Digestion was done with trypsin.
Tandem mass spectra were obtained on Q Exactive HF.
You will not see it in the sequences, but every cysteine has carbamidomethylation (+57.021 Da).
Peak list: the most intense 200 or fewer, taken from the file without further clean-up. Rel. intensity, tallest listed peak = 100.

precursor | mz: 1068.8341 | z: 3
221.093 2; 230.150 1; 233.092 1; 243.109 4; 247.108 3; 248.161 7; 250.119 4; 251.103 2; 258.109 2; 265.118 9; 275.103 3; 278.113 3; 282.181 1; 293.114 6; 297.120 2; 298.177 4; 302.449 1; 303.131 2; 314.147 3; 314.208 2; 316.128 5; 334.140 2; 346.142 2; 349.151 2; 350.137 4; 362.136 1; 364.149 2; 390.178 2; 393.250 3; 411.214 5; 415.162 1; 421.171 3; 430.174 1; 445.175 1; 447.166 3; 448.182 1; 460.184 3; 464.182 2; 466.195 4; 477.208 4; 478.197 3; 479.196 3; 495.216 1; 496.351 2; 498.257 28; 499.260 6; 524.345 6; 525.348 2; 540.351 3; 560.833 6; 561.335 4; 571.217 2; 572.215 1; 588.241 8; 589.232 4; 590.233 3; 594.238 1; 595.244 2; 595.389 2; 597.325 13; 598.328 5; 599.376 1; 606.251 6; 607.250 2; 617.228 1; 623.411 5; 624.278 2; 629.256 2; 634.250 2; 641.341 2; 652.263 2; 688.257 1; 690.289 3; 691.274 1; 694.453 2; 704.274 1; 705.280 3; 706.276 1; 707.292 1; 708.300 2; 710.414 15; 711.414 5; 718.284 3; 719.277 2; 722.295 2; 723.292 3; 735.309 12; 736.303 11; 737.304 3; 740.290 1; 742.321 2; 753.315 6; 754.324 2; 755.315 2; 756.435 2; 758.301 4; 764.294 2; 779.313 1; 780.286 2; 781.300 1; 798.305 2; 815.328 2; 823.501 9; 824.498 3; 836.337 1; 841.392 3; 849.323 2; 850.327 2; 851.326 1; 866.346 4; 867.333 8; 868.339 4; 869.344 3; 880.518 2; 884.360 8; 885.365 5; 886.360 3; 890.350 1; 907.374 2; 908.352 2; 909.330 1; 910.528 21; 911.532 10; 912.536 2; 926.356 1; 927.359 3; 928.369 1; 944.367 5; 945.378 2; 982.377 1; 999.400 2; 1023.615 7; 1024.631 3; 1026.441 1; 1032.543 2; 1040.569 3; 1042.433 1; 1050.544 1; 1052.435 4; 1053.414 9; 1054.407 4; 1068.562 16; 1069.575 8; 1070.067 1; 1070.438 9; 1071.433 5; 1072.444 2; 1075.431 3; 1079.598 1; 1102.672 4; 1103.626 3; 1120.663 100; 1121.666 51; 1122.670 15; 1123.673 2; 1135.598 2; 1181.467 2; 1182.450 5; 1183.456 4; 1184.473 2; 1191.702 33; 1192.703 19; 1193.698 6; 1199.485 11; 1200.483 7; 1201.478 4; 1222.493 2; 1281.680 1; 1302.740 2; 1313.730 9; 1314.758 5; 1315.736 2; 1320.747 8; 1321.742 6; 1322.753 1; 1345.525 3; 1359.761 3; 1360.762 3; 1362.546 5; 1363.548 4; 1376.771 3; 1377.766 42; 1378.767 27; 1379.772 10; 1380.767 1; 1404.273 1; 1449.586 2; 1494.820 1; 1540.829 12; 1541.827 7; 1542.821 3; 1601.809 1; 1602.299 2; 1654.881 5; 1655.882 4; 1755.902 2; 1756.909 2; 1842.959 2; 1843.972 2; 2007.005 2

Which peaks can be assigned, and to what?
internal YG: 221.093
y2-18: 230.150
internal YS-18: 233.092
internal NQ: 243.109
y2: 248.161
internal NY-28: 250.119
internal YS: 251.103
internal GQ[+0.9840]A: 258.109
a2: 265.118
b2-18: 275.103
internal NY: 278.113
internal APL: 282.181
b2: 293.114
internal PLS: 298.177
internal STN: 303.131
internal ANQ: 314.147
internal LSL: 314.208
internal WE: 316.128
b3-18: 346.142
internal YAN: 349.151
internal YGQ[+0.9840]: 350.137
b3: 364.149
internal NQF: 390.178
internal YGQ[+0.9840]A: 421.171
b4-18: 460.184
internal NYGQ[+0.9840]: 464.182
internal YSTN: 466.195
internal YANQ: 477.208
b4: 478.197
internal WEY: 479.196
y4: 498.257
y4 iso1: 499.260
internal PLSLL: 524.345
internal PLSLL iso1: 525.348
y10^2+: 560.833
y10^2+ iso1: 561.335
b5-18: 588.241
b5-17: 589.232
b5-17 iso1: 590.233
internal FMWE: 594.238
y5: 597.325
y5 iso1: 598.328
b5: 606.251
b5 iso1: 607.250
internal PLSLLV: 623.411
y6: 710.414
y6 iso1: 711.414
b6-18: 735.309
b6-17: 736.303
b6-17 iso1: 737.304
b6: 753.315
b6 iso1: 754.324
y7: 823.501
y7 iso1: 824.498
b7-18: 866.346
b7-17: 867.333
b7-17 iso1: 868.339
b7-17 iso2: 869.344
b7: 884.360
b7 iso1: 885.365
b7 iso2: 886.360
y8: 910.528
y8 iso1: 911.532
y8 iso2: 912.536
y9: 1023.615
b8-18: 1052.435
b8-17: 1053.414
b8: 1070.438
b8 iso1: 1071.433
b8 iso2: 1072.444
y10-18: 1102.672
y10-17: 1103.626
y10: 1120.663
y10 iso1: 1121.666
y10 iso2: 1122.670
y10 iso3: 1123.673
b9-18: 1181.467
b9-17: 1182.450
b9-17 iso1: 1183.456
y11: 1191.702
y11 iso1: 1192.703
y11 iso2: 1193.698
b9: 1199.485
b9 iso1: 1200.483
b9 iso2: 1201.478
y12-18: 1302.740
y12: 1320.747
y12 iso1: 1321.742
y12 iso2: 1322.753
b10-17: 1345.525
y13-18: 1359.761
y13-17: 1360.762
b10: 1362.546
b10 iso1: 1363.548
y13: 1377.766
y13 iso1: 1378.767
y13 iso2: 1379.772
y13 iso3: 1380.767
b11: 1449.586
y14: 1540.829
y14 iso1: 1541.827
y14 iso2: 1542.821
y15: 1654.881
y15 iso1: 1655.882
y16: 1755.902
y16 iso1: 1756.909
y17: 1842.959
y17 iso1: 1843.972

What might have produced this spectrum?
EYANQFMWEYSTNYGQ[+0.9840]APLSLLVSYTK, secure, 99%